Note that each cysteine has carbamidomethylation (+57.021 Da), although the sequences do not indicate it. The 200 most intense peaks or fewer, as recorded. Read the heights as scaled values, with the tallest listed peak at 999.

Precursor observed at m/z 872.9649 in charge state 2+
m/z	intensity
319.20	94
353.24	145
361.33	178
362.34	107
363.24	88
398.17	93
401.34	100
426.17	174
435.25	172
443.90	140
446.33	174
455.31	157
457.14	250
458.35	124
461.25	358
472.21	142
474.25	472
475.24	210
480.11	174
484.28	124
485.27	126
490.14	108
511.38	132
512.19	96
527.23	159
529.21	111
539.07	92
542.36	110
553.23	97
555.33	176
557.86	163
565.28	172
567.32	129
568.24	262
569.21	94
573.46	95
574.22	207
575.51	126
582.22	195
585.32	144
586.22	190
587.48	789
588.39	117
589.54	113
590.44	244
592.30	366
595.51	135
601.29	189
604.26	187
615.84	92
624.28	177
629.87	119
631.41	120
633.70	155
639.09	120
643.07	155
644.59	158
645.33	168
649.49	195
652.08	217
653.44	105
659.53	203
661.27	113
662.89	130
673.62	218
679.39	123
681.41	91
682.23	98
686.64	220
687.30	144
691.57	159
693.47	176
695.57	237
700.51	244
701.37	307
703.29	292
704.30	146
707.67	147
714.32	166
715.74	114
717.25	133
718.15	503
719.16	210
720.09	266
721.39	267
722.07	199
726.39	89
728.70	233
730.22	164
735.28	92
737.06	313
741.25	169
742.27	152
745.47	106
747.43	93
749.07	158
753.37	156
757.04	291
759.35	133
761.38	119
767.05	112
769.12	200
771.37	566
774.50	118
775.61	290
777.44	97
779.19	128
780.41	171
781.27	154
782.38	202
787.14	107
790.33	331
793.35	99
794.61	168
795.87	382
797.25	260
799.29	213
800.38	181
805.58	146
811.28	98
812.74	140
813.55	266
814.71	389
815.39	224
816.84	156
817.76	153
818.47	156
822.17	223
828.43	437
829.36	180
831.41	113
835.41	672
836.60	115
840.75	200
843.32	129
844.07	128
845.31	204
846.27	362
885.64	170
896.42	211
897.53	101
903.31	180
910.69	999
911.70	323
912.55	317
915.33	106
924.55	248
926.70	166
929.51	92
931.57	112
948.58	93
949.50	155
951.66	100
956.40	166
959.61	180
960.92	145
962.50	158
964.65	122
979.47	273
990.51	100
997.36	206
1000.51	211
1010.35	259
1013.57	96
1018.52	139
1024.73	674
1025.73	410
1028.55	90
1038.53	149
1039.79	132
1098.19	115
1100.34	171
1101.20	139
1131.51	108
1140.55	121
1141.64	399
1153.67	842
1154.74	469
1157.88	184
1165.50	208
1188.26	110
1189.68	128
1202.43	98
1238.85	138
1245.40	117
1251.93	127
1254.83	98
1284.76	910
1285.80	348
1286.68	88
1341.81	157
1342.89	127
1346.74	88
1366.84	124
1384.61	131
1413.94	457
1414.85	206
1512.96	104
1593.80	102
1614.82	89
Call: MTVEMENPLILLVDK, 99%
Precursor error: +0.1 ppm
Intensity explained: 25%
Bonds covered: 11 of 14
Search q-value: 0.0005
Observed mass: 1743.915 Da
Order taken from the database: M1-T2, V13-K15
Interpreted peaks:
y3: 361.33
b4: 461.25
y4: 474.25
y5: 587.48
y5 13C: 588.39
b5: 592.30
y6: 700.51
b6: 721.39
y7: 813.55
b7: 835.41
b7 13C: 836.60
y8: 910.69
y8 13C: 911.70
y9: 1024.73
y9 13C: 1025.73
b9-NH3: 1028.55
y10: 1153.67
y10 13C: 1154.74
y11: 1284.76
y11 13C: 1285.80
y12: 1413.94
y12 13C: 1414.85
y13: 1512.96

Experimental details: Digested with trypsin. The instrument used was LTQ Orbitrap XL ETD. Expect fragment mass errors of up to 0.5 m/z.